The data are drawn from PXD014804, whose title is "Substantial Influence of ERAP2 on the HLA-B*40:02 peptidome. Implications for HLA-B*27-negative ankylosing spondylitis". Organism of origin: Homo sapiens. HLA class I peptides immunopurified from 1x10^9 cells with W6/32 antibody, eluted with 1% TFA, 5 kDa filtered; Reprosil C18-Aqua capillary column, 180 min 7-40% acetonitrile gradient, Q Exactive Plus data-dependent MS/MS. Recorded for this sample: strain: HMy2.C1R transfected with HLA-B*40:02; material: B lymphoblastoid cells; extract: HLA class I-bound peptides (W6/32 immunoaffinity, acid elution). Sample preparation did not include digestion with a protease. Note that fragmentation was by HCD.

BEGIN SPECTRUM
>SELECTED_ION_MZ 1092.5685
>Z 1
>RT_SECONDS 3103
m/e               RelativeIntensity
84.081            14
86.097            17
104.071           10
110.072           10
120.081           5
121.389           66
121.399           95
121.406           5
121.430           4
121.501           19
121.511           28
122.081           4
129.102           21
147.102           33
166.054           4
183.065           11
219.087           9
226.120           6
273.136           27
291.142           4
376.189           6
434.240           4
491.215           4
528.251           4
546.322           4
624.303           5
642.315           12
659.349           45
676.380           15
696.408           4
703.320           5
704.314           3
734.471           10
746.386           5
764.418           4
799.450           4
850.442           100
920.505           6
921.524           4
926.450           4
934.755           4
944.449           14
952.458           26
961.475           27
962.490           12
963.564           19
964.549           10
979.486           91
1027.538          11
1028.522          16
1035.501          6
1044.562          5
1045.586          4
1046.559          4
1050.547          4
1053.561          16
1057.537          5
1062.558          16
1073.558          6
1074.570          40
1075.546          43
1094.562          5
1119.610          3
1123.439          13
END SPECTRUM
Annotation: Imm-L/I at 86.097, b(6)-H2O at 624.303, b(6) at 642.315, y(5)-NH3 at 659.349, y(5) at 676.380, y(6)-NH3 at 746.386, y(7) at 850.442, b(8)-NH3 at 944.449, b(8) at 961.475, y(8) at 979.486, parent-NH3 at 1075.546
Suggested sequence: IESSPQYRL
How sure: secure, 99%
Modified residues: none
Chemical formula: C48H77N13O16
Calculated mass: 1091.5611 Da
Backbone bonds with an ion: 5 of 8
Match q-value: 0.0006
Taxon: Homo sapiens